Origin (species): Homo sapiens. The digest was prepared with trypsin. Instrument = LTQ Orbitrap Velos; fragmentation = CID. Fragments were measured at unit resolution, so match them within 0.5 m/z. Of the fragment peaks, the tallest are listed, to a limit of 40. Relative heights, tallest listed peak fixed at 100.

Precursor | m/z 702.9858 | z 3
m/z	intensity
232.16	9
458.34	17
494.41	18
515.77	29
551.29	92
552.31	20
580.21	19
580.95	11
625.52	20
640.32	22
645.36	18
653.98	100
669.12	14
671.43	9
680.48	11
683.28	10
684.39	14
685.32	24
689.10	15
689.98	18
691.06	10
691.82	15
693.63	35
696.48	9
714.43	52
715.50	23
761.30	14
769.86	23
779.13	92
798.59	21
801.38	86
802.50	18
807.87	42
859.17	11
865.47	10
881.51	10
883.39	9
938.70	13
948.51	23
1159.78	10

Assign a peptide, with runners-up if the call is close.
FSRPQLGEDEFSYGFDGR
Conf.: firm

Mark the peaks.
232.16: y2 +GR | 494.41: y4 +FD | 551.29: y5 +G | 714.43: y6 +Y | 801.38: y7 +S | 948.51: y8 +F | 689.98: y12(2+) | 859.17: y15(2+) +PQL | 458.34: b8(2+) | 515.77: b9(2+) +D | 580.21: b10(2+) +E | 653.98: b11(2+) +F | 779.13: b13(2+) +SY | 938.70: b16(2+) +GFD | 798.59: b14-H2O(2+) | 552.31: y5 iso1 | 715.50: y6 iso1 | 802.50: y7 iso1

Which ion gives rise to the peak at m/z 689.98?
m/z 689.98 represents y12(2+), namely the last 12 residues (GEDEFSYGFDGR), charge 2+.

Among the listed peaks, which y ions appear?
y2, y4, y5, y6, y7, y8, y12 and y15.

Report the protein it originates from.
Heterogeneous nuclear ribonucleoprotein U-like protein 2 (HNRNPUL2, Q1KMD3), residues 322 to 339.